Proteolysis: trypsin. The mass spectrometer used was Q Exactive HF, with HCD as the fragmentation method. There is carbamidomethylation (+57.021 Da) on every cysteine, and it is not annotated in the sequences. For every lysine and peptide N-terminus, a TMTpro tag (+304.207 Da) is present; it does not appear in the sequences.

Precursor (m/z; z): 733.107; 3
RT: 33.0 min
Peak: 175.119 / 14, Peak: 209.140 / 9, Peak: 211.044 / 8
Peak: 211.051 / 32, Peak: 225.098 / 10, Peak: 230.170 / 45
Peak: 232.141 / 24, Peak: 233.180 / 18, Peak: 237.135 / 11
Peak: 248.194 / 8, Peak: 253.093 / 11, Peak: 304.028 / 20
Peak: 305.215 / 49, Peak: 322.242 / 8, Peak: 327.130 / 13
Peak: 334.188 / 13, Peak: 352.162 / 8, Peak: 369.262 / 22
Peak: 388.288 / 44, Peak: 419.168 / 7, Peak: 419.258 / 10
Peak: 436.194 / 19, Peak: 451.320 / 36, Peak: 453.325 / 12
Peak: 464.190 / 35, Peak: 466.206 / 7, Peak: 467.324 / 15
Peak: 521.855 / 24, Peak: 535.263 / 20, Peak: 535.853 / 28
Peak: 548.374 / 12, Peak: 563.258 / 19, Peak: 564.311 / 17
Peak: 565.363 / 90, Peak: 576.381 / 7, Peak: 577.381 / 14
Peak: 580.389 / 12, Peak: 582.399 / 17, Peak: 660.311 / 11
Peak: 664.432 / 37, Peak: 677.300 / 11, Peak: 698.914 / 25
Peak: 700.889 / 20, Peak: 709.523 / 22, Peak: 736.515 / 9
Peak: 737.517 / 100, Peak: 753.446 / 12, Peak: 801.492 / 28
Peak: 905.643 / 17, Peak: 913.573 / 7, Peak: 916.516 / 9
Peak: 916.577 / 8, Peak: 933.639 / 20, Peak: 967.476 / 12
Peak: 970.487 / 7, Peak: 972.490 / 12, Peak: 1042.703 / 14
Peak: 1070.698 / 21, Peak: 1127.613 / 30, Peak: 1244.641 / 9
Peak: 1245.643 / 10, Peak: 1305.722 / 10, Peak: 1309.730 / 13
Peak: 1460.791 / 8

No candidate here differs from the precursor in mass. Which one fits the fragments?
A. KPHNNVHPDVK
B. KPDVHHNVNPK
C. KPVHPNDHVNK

It's C: KPVHPNDHVNK. b and y ion matches: 4 for A, 5 for B and 15 for C.

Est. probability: 0.99
Fragment matches:
209.140	int. VH-CO
225.098	int. DH-CO
237.135	int. VH
253.093	int. DH
305.215	intact tag
327.130	int. PND
334.188	int. PVH
352.162	int. DHV
369.262	b1(2+)
451.320	y1
464.190	int. HPND
466.206	int. NDHV
467.324	b3(2+)
535.853	b4(2+)
563.258	int. PNDHV
564.311	y7(2+)
565.363	y2
660.311	int. PVHPND
664.432	y3
677.300	int. PNDHVN
698.914	b7(2+)
709.523	a1
737.517	b1
801.492	y4
905.643	a3
916.516	y5
933.639	b3
1042.703	a4
1070.698	b4
1127.613	y7
1460.791	y10